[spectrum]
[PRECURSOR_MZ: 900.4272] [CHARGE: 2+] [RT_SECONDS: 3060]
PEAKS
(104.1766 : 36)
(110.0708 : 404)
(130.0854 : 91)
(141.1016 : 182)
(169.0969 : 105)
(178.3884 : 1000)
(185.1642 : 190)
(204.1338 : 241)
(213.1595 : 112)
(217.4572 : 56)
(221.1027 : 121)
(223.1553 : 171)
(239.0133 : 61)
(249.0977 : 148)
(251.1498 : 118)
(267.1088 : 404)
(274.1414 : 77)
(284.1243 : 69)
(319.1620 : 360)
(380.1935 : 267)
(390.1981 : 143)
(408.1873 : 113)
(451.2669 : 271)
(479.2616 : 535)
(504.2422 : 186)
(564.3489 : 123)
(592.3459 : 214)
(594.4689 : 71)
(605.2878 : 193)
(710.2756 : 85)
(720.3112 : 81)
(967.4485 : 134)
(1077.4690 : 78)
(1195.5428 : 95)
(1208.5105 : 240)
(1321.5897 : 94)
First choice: VIEHIMEDLDTNAD(cam)K, probability 0.40; or VIEHIMEDLDTNADK(cam), probability 0.35
The doubt is over which residue is modified.
Peaks accounted for (best match): imm H = 110.0708, y1-NH3 = 130.0854, a2 = 185.1642, b2 = 213.1595, internal HI-CO = 223.1553, internal EH-H2O = 249.0977, internal HI = 251.1498, internal EH = 267.1088, y2 = 319.1620, internal IEH = 380.1935, y3 = 390.1981, a4 = 451.2669, b4 = 479.2616, y4 = 504.2422, a5 = 564.3489, b5 = 592.3459, y5 = 605.2878, y6 = 720.3112, b8 = 967.4485, y9 = 1077.4690, y10 = 1208.5105, y11 = 1321.5897

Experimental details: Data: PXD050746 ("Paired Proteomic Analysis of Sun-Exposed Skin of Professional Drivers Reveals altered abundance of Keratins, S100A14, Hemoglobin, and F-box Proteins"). Material from Homo sapiens was analysed. Facial skin collected by microdermabrasion-like sampling; bead-vortex lysis, RapiGest extraction, reduction, alkylation, trypsin digestion, desalting; nanoLC-MS/MS data-dependent acquisition on Orbitrap Fusion Lumos, label-free XIC quantitation in PatternLab V. Experimental condition: material: facial skin (microdermabrasion sample). Enzyme: trypsin. Fragmentation: HCD; instrument: Orbitrap Fusion Lumos.